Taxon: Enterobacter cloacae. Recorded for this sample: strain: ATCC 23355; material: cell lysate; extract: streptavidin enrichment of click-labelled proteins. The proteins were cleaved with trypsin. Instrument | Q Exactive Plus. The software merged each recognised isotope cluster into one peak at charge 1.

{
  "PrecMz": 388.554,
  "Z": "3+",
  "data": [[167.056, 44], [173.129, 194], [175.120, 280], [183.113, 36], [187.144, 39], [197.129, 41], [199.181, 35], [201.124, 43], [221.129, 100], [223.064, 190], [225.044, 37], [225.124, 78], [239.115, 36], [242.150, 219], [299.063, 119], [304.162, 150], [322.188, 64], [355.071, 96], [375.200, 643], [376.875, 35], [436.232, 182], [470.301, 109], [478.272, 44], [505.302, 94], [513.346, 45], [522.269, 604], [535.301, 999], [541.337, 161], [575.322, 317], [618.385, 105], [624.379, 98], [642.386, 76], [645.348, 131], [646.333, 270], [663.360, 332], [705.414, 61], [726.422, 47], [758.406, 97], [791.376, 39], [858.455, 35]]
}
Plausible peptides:
* KIIDATFAER - 99%
Modified residues: none; Molecular formula: C52H86N14O16; Calculated mass: 1162.6346 Da; Matched intensity: 34%; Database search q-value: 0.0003; Observed mass: 1162.640 Da; Residues whose order the peaks leave open: K1-D4
Assignments: {"175.12": "y1", "304.16": "y2", "375.20": "y3", "470.30": "b4", "522.27": "y4", "541.34": "b5", "624.38": "b6-18", "642.39": "b6", "791.38": "y7-18"}